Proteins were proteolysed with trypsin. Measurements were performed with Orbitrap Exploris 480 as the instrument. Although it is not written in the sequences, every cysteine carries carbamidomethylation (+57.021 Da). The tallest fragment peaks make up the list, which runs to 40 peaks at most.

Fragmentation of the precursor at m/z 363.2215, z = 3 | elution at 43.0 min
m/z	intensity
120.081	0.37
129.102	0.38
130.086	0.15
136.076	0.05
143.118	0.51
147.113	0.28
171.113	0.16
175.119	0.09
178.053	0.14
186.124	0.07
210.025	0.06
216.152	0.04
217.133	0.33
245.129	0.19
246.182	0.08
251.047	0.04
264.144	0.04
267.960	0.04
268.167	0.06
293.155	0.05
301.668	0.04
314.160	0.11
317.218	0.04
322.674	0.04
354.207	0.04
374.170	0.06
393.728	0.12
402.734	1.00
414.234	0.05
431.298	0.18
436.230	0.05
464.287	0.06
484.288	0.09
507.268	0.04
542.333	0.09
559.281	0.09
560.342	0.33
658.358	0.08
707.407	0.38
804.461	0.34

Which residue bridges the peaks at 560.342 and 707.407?
The interval measures 147.065 and matches phenylalanine (F), residue mass 147.068.

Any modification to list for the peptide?
Nope.

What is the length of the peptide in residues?
Residues: 10.

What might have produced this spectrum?
LGIPFEGKVK (99%)

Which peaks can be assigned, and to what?
- 120.08: immonium F
- 129.10: y_1-H2O
- 130.09: y_1-NH3
- 143.12: a_2
- 147.11: y_1
- 171.11: b_2
- 186.12: internal-GK
- 216.15: y_4++
- 217.13: internal-PF-CO
- 245.13: internal-PF
- 246.18: y_2
- 268.17: internal-GIP
- 354.21: y_6++
- 374.17: internal-PFE
- 393.73: y_7-H2O++
- 402.73: y_7++
- 414.23: internal-EGKV
- 431.30: y_4
- 542.33: y_5-H2O
- 560.34: y_5
- 658.36: internal-PFEGKV
- 707.41: y_6
- 804.46: y_7

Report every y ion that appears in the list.
y1, y2, y4, y5, y6 and y7.

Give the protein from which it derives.
Alpha-2-macroglobulin (LOC127362918, A0A8P4G962), residues 358 to 367.

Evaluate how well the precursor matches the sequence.
The deviation from the calculated m/z of 363.2219 is -1.0 ppm.